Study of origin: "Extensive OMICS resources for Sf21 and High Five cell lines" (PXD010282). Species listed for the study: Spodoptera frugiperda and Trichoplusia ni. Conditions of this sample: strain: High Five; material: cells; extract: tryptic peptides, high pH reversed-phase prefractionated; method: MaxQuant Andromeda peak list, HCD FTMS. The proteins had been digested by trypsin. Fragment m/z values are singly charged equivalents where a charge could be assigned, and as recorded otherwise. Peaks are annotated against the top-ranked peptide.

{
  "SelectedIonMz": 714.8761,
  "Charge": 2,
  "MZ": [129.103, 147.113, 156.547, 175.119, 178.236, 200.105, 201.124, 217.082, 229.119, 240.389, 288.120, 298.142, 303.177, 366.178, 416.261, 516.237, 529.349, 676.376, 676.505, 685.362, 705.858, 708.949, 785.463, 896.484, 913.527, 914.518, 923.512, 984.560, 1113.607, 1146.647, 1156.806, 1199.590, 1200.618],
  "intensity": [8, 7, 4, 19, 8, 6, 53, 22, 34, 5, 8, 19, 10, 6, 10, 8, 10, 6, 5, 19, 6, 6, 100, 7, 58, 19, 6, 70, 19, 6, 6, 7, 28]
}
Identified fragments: 175.12 (y1), 200.11 (AQ internal), 201.12 (a2), 217.08 (SE internal), 229.12 (b2), 288.12 (SEA internal), 298.14 (b3-H2O), 303.18 (y2), 416.26 (y3), 516.24 (b5), 529.35 (y4), 705.86 (p-H2O^2), 785.46 (y7), 896.48 (y8-NH3), 913.53 (y8), 984.56 (y9), 1113.61 (y10), 1200.62 (y11)
Hits:
1. DLSEAQAGQLLQR 99%
Formula: C59H101N19O22; Error: +0.6 ppm; Intensity explained: 81%; Species: Trichoplusia ni; Stretches of unproven order: D1-L2, A7-Q9